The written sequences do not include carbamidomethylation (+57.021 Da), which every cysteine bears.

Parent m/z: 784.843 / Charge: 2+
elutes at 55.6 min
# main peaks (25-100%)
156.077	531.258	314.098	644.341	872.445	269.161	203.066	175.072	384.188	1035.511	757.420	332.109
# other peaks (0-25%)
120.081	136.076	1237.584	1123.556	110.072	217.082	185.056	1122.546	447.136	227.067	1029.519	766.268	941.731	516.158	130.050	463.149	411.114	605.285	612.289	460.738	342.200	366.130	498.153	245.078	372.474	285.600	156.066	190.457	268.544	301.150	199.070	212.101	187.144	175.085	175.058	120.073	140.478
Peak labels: y1 (156.077), y2 (269.161), y3 (384.188), y4 (531.258), y5 (644.341), y6 (757.420), y7 (872.445), y8 (1035.511), y9 (1122.546), y10 (1237.584), b2 (203.066), b3 (332.109), b4 (447.136), b2-H2O (185.056), b3-H2O (314.098), b5-H2O (516.158), a2 (175.072), internal-SE-H2O (199.070), internal-SE (217.082), internal-ED-H2O (227.067), internal-ED (245.078), internal-DII (342.200), internal-DSY (366.130), imm H (110.072), imm F (120.081), imm Y (136.076), y9 iso1 (1123.556)
Sequence: DSEDSYDIIFDLH
Reliability: secure
Alternative assignments: none in contention
Modifications: none
Theoretical neutral mass: 1567.6678 Da
Intensity explained: 82%
Backbone bonds with an ion: 11 of 12
Species: Homo sapiens
Precursor neutral mass: 1567.671 Da

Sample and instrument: The sample comes from Homo sapiens. The fragments were produced by HCD.